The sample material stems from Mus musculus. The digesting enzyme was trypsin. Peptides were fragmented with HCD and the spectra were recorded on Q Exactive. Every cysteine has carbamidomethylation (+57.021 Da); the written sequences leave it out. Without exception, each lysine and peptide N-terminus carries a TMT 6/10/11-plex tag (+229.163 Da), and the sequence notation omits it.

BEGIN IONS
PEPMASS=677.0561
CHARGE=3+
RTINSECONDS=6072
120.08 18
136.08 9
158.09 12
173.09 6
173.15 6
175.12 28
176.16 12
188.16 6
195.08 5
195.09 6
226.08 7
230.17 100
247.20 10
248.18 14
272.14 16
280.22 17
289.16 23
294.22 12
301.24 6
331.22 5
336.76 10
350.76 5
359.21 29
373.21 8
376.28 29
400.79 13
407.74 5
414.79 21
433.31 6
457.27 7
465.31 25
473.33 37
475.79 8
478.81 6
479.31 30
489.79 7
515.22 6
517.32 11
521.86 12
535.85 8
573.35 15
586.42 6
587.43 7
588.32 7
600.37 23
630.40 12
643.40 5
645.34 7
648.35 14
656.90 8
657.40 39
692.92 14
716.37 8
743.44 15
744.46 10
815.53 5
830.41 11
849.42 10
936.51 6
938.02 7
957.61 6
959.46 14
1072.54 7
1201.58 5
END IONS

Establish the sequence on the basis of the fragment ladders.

Precursor record: m/z 677.0561 | charge 3+ | neutral mass 2028.146 Da.

y ladder (C-terminus first), start = water + proton (19.018):
y1 175.12: +156.10 = R
y2 289.16: +114.04 = N
y? 645.34: +356.18 = an unassigned stretch
y? 716.37: +71.03 = A
y? 830.41: +114.04 = N
y? 959.46: +129.05 = E
y? 1072.54: +113.08 = L/I
y? 1201.58: +129.04 = E
Final y -> MH+: 827.57 = an unassigned stretch

b series read N-terminus first; origin at a proton (1.007):
b1 587.43: +586.42 = K(+229.16) with the terminal +229.16
b? 957.61: +370.18 = an unassigned stretch

b 587.43 plus y 1201.58 differs from the neutral mass plus two protons by 241.15 = possibly L/I + Q (order not shown)

Reading, N- to C-terminus: K[241.15 Da]ELENA[356.18 Da]NR (unresolved stretches are given as masses). L = Leu or Ile.

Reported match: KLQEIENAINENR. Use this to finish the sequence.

LQ weighs 241.143, for the gap of 241.15.
INE weighs 356.170, for the gap of 356.18.
The whole peptide comes to 2028.137 Da, against 2028.146 measured.

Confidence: 0.99
Labelled peaks:
158.09  y_1-NH3
175.12  y_1
230.17  cleaved tag
272.14  y_2-NH3
289.16  y_2
294.22  b_1(2+)
350.76  b_2(2+)
414.79  b_3(2+)
479.31  b_4(2+)
515.22  y_4-NH3
535.85  b_5(2+)
587.43  b_1
600.37  b_6(2+)
645.34  y_5
657.40  b_7(2+)
692.92  b_8(2+)
716.37  y_6
830.41  y_7
957.61  b_4
959.46  y_8
1072.54  y_9
1201.58  y_10